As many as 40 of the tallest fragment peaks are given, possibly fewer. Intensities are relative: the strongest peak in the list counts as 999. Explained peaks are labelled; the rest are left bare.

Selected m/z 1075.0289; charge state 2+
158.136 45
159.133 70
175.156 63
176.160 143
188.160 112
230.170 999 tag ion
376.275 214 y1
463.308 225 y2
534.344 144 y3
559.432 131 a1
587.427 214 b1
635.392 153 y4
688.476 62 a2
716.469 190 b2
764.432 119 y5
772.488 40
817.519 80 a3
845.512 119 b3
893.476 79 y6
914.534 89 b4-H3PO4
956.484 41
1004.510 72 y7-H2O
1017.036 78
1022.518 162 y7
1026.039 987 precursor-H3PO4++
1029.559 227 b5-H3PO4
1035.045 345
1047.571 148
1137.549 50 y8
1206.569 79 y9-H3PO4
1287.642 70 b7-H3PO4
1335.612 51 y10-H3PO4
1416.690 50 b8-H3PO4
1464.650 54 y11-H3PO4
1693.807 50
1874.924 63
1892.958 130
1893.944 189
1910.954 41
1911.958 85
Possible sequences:
  [TMT6plex]-K[TMT6plex]EES[Phospho]DEEETASK[TMT6plex] [99%]
Chemical formula: C78[13C]12H149N17[15N]3O37P; Mass error: -0.5 ppm; Intensity explained: 74%; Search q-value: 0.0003; Protein: Uncharacterized protein KIAA1671 (KIAA1671, Q9BY89); Protein positions: 1698-1709; Taxon: Homo sapiens; Neutral mass: 2148.043 Da

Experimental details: The sample was taken from Homo sapiens. Sample conditions: strain: KKU-213; material: biliary tract cancer cells; extract: IMAC phosphopeptide enrichment. The protease here was trypsin. The instrument in this experiment was Q Exactive.